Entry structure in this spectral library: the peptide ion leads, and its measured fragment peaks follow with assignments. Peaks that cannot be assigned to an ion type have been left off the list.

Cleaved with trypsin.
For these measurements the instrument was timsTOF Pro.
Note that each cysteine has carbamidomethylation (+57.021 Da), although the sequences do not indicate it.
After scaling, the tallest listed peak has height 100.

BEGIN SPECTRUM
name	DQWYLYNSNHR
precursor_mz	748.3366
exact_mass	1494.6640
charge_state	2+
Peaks
(244.089, 8.2) (b2)
(322.151, 6.9) (int WY-CO)
(350.147, 5.1) (int WY)
(395.679, 2.5) (y6++)
(402.177, 3.7) (a3)
(409.197, 2.3) (y3-NH3)
(430.171, 23.5) (b3)
(452.227, 3.0) (y7++)
(463.230, 2.8) (int WYL)
(478.204, 6.8) (int QWY)
(513.251, 20.9) (y4)
(533.755, 7.7) (y8++)
(565.239, 4.9) (a4)
(593.232, 22.9) (b4)
(610.264, 2.3) (y5-NH3)
(626.797, 22.6) (y9++)
(627.293, 55.3) (y5)
(681.812, 3.1) (y10-H2O++)
(690.821, 3.0) (y10++)
(706.315, 6.1) (b5)
(739.336, 4.4) (precursor-H2O++)
(790.355, 100.0) (y6)
(886.412, 12.8) (y7-NH3)
(903.438, 87.7) (y7)
(1066.502, 87.5) (y8)
(1235.546, 25.5) (y9-NH3)
(1252.580, 23.9) (y9)
(1363.613, 15.8) (y10-NH3)
(1495.665, 99.9) (precursor)
END SPECTRUM
Certainty: almost certain